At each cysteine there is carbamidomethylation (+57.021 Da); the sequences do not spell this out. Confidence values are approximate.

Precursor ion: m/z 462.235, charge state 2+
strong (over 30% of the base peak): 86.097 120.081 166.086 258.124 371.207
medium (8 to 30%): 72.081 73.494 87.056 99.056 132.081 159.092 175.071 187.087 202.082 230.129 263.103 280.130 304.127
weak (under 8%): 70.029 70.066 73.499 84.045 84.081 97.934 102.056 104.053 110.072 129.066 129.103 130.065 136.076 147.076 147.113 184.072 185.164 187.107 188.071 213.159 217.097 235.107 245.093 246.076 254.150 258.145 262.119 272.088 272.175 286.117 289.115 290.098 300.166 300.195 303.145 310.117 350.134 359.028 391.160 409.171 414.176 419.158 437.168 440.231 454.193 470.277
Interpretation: AWLVSSNF (probable, 95%)
Calculated monoisotopic mass: 922.4549 Da | Backbone bonds with an ion: 5 of 7 | Source protein: MAM and LDL-receptor class A domain-containing protein (NEMVEDRAFT_v1g239043, A7RL31) | Position in protein: 2641-2648 | Protein's organism: Nematostella vectensis | Termini: one end was not made by the enzyme | Order not fixed by the main ion series: A1-W2
Peaks accounted for:
y1: 166.086
y2: 280.130
y4: 454.193
b2: 258.124
b3: 371.207
b4: 470.277
y2-H2O: 262.119
y2-NH3: 263.103
y3-NH3: 350.134
y4-NH3: 437.168
a2: 230.129
internal SS-CO: 147.076
internal SS: 175.071
internal SN-H2O: 184.072
internal LV-CO: 185.164
internal VS: 187.107
internal SN: 202.082
internal LV: 213.159
internal SSN: 289.115
imm. V: 72.081
imm. L/I: 86.097
imm. N: 87.056
imm. F: 120.081
imm. W: 159.092

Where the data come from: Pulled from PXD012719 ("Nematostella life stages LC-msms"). organism=Nematostella vectensis. Digestion was done with trypsin. Note that the data were acquired on Q Exactive with HCD fragmentation.